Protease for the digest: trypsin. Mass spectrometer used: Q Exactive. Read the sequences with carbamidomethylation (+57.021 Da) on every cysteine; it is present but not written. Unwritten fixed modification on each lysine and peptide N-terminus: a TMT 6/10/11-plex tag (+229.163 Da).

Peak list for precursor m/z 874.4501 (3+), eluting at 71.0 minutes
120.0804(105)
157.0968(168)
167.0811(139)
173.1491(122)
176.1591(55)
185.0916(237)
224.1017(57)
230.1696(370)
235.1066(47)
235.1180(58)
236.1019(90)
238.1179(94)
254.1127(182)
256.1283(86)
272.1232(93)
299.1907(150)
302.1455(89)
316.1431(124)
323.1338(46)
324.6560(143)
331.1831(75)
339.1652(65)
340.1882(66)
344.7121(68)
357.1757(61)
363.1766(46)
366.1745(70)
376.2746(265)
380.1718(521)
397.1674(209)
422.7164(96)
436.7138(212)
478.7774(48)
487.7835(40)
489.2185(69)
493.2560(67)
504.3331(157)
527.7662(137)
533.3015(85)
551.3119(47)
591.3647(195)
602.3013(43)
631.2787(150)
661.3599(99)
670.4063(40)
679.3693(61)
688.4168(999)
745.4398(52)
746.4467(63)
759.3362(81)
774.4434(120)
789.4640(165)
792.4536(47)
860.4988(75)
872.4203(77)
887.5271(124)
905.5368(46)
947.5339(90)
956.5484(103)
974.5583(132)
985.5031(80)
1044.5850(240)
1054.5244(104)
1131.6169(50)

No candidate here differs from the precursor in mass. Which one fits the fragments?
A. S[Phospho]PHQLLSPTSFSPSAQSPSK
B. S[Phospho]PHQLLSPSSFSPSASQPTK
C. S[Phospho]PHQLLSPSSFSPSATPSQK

Selected: C, S[Phospho]PHQLLSPSSFSPSATPSQK. Count of matched b and y ions: 10 for A, 15 for B and 19 for C.

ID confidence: 99%
Peak assignments: imm F = 120.0804 | int(SP-28) = 157.0968 | int(SP-18) = 167.0811 | int(SP) = 185.0916 | intact tag = 230.1696 | int(SF) = 235.1066 | int(PH) = 235.1180 | int(PSA-18) = 238.1179 | int(SPS-18) = 254.1127 | int(PSA) = 256.1283 | int(SPS) = 272.1232 | b3^2+ = 316.1431 | b4-98^2+ = 331.1831 | y4^2+ = 344.7121 | int(PSAT) = 357.1757 | int(PHQ) = 363.1766 | y1 = 376.2746 | b4^2+ = 380.1718 | b1 = 397.1674 | b5^2+ = 436.7138 | b7-98^2+ = 487.7835 | b6^2+ = 493.2560 | y2 = 504.3331 | b7-18^2+ = 527.7662 | b3-98 = 533.3015 | y3 = 591.3647 | b3 = 631.2787 | b4-98 = 661.3599 | y4-18 = 670.4063 | y4 = 688.4168 | b4 = 759.3362 | b5-98 = 774.4434 | y5 = 789.4640 | y6 = 860.4988 | b5 = 872.4203 | b6-98 = 887.5271 | y7 = 947.5339 | b7-98 = 974.5583 | b6 = 985.5031 | y8 = 1044.5850 | b7-18 = 1054.5244 | y9 = 1131.6169